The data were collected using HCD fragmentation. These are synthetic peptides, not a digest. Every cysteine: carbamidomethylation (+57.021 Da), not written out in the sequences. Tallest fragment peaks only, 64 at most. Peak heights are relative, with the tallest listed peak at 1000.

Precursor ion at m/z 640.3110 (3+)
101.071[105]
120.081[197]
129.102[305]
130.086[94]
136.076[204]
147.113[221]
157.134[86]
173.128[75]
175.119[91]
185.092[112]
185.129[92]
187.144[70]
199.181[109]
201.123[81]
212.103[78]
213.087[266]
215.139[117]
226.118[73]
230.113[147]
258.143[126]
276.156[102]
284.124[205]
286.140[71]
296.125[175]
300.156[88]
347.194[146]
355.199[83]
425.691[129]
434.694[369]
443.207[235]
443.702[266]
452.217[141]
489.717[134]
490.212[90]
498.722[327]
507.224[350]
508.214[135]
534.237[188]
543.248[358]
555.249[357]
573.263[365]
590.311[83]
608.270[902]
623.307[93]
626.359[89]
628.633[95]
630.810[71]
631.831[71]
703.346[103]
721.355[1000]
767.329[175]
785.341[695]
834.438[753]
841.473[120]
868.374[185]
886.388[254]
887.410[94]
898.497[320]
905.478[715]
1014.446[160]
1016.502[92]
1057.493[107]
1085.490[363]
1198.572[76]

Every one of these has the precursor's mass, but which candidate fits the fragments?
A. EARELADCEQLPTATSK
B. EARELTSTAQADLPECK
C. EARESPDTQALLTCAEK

EARESPDTQALLTCAEK, candidate C. Matching b and y ions: 2 for A, 2 for B and 16 for C.

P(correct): 0.99
Ions assigned:
ion	m/z
immonium Q	101.071
y1-H2O	129.102
y1-NH3	130.086
y1	147.113
AL-CO internal	157.134
SP internal	185.092
AL internal	185.129
LT-CO internal	187.144
TQ-H2O internal	212.103
PD internal	213.087
LT internal	215.139
TQ internal	230.113
y2-H2O	258.143
y2	276.156
y5-NH3 2+	296.125
y3	347.194
b8-H2O 2+	434.694
b8 2+	443.702
b9-H2O 2+	498.722
y4	507.224
b10-H2O 2+	534.237
b10 2+	543.248
b5-H2O	555.249
b5	573.263
y5	608.270
y6-H2O	703.346
y6	721.355
b7-H2O	767.329
b7	785.341
y7	834.438
b8-H2O	868.374
b8	886.388
y8	905.478
b9	1014.446
y9-NH3	1016.502
a10	1057.493
b10	1085.490
b11	1198.572